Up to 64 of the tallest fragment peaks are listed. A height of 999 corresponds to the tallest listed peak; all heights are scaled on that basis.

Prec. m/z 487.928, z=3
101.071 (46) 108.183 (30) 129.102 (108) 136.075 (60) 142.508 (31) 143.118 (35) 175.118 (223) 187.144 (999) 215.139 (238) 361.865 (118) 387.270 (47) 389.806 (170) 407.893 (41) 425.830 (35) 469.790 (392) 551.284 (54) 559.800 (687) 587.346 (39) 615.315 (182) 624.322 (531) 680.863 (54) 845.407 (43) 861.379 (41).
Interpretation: TLEPYRDAEIVR
Match confidence: 0.99
PTMs: none | Molecular formula: C64H104N18O21 | Calculated mass: 1460.7623 Da | Bond coverage: 6 of 11 | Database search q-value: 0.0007 | Neutral mass: 1460.762 Da | Order not fixed by the main ion series: P4-D7, A8-E9, I10-V11
What each peak is: 175.118 (y1+), 387.270 (y3+), 587.346 (y5+), 559.800 (y9++), 624.322 (y10++), 680.863 (y11++), 215.139 (b2+), 551.284 (y9-NH3++), 615.315 (y10-H2O++), 187.144 (a2+), 136.075 (imm Y)

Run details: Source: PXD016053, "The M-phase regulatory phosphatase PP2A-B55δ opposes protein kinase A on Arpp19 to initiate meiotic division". Organism of origin: Xenopus laevis. Digestion was done with trypsin. Instrument for these spectra: Q Exactive Plus.